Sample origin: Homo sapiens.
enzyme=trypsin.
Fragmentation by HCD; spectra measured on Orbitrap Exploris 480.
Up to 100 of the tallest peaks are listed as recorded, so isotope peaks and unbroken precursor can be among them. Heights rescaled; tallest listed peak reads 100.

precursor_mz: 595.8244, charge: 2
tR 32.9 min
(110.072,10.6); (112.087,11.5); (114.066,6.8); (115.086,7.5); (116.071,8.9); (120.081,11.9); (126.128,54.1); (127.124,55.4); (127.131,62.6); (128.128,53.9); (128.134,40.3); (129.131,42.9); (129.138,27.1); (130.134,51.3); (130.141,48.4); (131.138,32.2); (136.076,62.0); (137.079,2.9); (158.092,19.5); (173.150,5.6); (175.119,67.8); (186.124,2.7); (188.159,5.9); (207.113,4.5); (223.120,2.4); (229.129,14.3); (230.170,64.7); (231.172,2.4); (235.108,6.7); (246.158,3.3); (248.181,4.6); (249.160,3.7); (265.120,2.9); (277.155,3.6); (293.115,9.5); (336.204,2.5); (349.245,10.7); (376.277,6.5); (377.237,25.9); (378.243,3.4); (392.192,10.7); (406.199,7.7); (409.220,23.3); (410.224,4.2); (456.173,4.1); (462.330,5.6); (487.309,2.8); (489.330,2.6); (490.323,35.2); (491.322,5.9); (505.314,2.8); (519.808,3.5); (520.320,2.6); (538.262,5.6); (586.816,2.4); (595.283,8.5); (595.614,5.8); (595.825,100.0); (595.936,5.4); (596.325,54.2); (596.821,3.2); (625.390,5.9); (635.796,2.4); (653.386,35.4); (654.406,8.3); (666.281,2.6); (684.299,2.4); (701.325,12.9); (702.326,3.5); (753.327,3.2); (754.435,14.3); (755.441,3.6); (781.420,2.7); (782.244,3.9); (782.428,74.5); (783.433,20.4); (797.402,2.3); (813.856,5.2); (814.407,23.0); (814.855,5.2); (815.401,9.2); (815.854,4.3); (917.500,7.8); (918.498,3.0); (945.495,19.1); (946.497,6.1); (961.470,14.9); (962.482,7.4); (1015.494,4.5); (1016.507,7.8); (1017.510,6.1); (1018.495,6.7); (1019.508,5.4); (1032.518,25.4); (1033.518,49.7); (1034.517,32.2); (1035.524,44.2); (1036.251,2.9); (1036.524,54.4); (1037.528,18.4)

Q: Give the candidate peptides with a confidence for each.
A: (tmt)-FLYEYAR (99%)

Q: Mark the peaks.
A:
| m/z | ion |
|---|---|
| 112.087 | immonium R-NH3 |
| 120.081 | immonium F |
| 126.128 | reporter |
| 127.124 | reporter |
| 127.131 | reporter |
| 128.128 | reporter |
| 128.134 | reporter |
| 129.131 | reporter |
| 129.138 | reporter |
| 130.134 | reporter |
| 130.141 | reporter |
| 131.138 | reporter |
| 136.076 | immonium Y |
| 137.079 | immonium Y isotope |
| 158.092 | y1-NH3+ |
| 175.119 | y1+ |
| 207.113 | int. YA-CO |
| 229.129 | y2-NH3+ |
| 230.170 | whole tag |
| 231.172 | whole tag isotope |
| 235.108 | int. YA |
| 246.158 | y2+ |
| 249.160 | int. LY-CO |
| 265.120 | int. YE-CO |
| 277.155 | int. LY |
| 293.115 | int. YE |
| 349.245 | a1+ |
| 377.237 | b1+ |
| 378.243 | b1+ isotope |
| 392.192 | y3-NH3+ |
| 406.199 | int. LYE |
| 409.220 | y3+ |
| 410.224 | y3+ isotope |
| 456.173 | int. YEY |
| 462.330 | a2+ |
| 490.323 | b2+ |
| 491.322 | b2+ isotope |
| 538.262 | y4+ |
| 586.816 | precursor-H2O++ |
| 595.825 | precursor++ |
| 596.325 | precursor++ isotope |
| 625.390 | a3+ |
| 653.386 | b3+ |
| 684.299 | y5-NH3+ |
| 701.325 | y5+ |
| 702.326 | y5+ isotope |
| 754.435 | a4+ |
| 755.441 | a4+ isotope |
| 782.428 | b4+ |
| 783.433 | b4+ isotope |
| 814.407 | y6+ |
| 917.500 | a5+ |
| 918.498 | a5+ isotope |
| 945.495 | b5+ |
| 946.497 | b5+ isotope |

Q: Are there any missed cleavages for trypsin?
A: No site was missed.